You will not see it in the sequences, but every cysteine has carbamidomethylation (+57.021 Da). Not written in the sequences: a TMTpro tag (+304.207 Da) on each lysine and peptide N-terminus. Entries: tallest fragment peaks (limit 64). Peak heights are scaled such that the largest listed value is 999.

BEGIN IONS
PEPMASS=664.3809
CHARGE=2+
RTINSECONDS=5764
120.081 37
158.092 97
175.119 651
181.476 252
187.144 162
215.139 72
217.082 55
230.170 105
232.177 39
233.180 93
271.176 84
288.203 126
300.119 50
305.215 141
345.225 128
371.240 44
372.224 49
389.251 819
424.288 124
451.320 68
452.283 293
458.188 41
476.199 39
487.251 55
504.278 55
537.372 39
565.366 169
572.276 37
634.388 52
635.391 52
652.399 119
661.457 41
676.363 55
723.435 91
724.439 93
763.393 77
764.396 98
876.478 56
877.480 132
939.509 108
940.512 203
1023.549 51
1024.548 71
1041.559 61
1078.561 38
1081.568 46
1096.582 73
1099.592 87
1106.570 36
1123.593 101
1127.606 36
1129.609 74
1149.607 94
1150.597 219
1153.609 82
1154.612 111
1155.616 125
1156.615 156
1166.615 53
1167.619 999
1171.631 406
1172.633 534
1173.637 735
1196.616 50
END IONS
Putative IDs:
1. FISATDTIR (confidence 0.99)
Modified residues: only the fixed ones
Theoretical neutral mass: 1326.7468 Da
Mass error: +0.3 ppm
Share of listed intensity explained: 36%
Cleavages seen: 8 of 8
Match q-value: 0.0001
Observed mass: 1326.747 Da
Order taken from the database: none
Fragment matches:
| m/z | ion |
|---|---|
| 175.119 | y1 |
| 288.203 | y2 |
| 389.251 | y3 |
| 504.278 | y4 |
| 676.363 | y6 |
| 763.393 | y7 |
| 876.478 | y8 |
| 452.283 | b1 |
| 565.366 | b2 |
| 652.399 | b3 |
| 723.435 | b4 |
| 939.509 | b6 |
| 158.092 | y1-NH3 |
| 271.176 | y2-NH3 |
| 371.240 | y3-H2O |
| 372.224 | y3-NH3 |
| 487.251 | y4-NH3 |
| 634.388 | b3-H2O |
| 424.288 | a1 |
| 537.372 | a2 |
| 120.081 | Imm-F |
| 305.215 | cleaved tag |

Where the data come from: The study's record names Homo sapiens and Mus musculus. Conditions of this sample: run type: fraction series; material: hippocampus; tmt channels: wild type and Crbn knockout mice (4 each); fraction: 14. Proteolysis: trypsin. Instrument: Orbitrap Eclipse (fragmentation by HCD).